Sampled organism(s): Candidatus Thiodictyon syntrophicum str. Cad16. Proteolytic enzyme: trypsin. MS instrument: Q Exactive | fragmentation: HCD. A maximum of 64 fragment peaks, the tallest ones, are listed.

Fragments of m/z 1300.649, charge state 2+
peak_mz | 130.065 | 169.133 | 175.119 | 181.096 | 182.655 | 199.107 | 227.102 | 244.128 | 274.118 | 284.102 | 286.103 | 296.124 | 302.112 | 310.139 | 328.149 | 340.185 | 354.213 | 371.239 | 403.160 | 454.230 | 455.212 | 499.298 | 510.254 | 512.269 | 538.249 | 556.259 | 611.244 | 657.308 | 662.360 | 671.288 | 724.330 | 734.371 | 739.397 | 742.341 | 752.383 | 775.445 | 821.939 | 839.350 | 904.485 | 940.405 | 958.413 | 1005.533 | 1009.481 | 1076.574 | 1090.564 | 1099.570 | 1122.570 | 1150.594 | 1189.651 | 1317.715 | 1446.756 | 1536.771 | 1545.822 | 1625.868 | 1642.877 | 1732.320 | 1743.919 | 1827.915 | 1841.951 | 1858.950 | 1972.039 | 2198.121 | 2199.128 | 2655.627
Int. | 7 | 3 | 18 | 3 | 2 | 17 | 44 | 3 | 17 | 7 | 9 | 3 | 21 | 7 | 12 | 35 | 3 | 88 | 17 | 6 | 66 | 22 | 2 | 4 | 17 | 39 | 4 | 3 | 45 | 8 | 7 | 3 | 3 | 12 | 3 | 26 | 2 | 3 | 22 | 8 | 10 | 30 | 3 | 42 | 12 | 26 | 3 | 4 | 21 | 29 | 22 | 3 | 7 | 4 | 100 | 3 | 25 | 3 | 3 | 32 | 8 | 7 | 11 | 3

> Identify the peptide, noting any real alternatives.
DWTPELDTPVEQLATEIYQPVR
Chance of being right: 0.99
Other candidates: n/a

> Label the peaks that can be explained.
y14 (1642.877) | y3 (371.239) | internal PELD (455.212) | y5 (662.360) | internal PE (227.102) | y9 (1076.574) | internal PELDT (556.259) | internal PEL (340.185) | y16 (1858.950) | y8 (1005.533) | y11 (1317.715) | y19++ (1099.570) | y6 (775.445) | y15 (1743.919) | y4 (499.298) | y7 (904.485) | y12 (1446.756) | y10 (1189.651) | b2 (302.112) | y1 (175.119) | internal TP (199.107) | a2 (274.118) | b3 (403.160) | y19-H2O++ (1090.564) | b6 (742.341) | internal TPE (328.149) | y19 isotope (2199.128) | b8 (958.413) | b8-H2O (940.405) | y17 (1972.039) | internal TPE-H2O (310.139) | y13 (1545.822) | b6-H2O (724.330) | b2-H2O (284.102) | y19 (2198.121) | internal PVEQ (454.230) | b5-H2O (611.244) | y3-NH3 (354.213) | internal TP-H2O (181.096) | b7-H2O (839.350) | y14++ (821.939)

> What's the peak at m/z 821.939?
Peak m/z 821.939 -> y14++: the last 14 residues (PVEQLATEIYQPVR), charge 2+.